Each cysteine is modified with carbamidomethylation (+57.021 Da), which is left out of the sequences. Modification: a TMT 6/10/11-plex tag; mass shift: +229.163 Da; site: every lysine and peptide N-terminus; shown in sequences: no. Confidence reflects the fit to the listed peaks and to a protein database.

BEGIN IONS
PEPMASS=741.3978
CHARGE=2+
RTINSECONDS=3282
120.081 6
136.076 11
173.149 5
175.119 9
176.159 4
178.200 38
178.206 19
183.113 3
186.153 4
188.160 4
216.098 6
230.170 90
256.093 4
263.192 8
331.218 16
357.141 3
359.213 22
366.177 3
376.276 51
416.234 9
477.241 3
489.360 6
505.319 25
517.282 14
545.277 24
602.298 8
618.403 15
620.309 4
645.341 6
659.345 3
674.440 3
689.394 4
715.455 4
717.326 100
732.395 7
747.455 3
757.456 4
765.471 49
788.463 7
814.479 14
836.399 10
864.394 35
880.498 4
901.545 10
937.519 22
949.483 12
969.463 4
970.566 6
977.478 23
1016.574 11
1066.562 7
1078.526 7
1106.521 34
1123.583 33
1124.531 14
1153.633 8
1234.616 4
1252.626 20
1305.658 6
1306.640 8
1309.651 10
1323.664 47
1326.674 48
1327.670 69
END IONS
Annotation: y1 +K at 376.276; y2 +E at 505.319; y3 +L at 618.403; y4 +F at 765.471; y5 +D at 880.498; y6 +G at 937.519; y7 +E at 1066.562; y8 +G at 1123.583; b1 +E at 359.213; b2 +G at 416.234; b3 +E at 545.277; b4 +G at 602.298; b5 +D at 717.326; b6 +F at 864.394; b7 +L at 977.478; b8 +E at 1106.521; y4-18 at 747.455; a1 at 331.218; a3 at 517.282; a6 at 836.399; a7 at 949.483; a8 at 1078.526; prec-18^2 at 732.395; immonium F at 120.081; cleaved tag at 230.170
Candidate sequences:
- EGEGDFLEK, probability 99%
Mods: only the fixed ones | Chemical formula: C60[13C]8H106N12[15N]2O22 | Theoretical neutral mass: 1480.7815 Da | Precursor error: -0.3 ppm | Matched intensity: 58% | Bonds covered: 8 of 8 | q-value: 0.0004 | Protein: Methionine synthase (Mtr, A6H5Y3)

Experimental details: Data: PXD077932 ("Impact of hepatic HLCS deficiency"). Sample origin: Mus musculus. The peptides come from proteins digested with trypsin. The mass spectrometer used was Orbitrap Fusion Lumos, with HCD as the fragmentation method.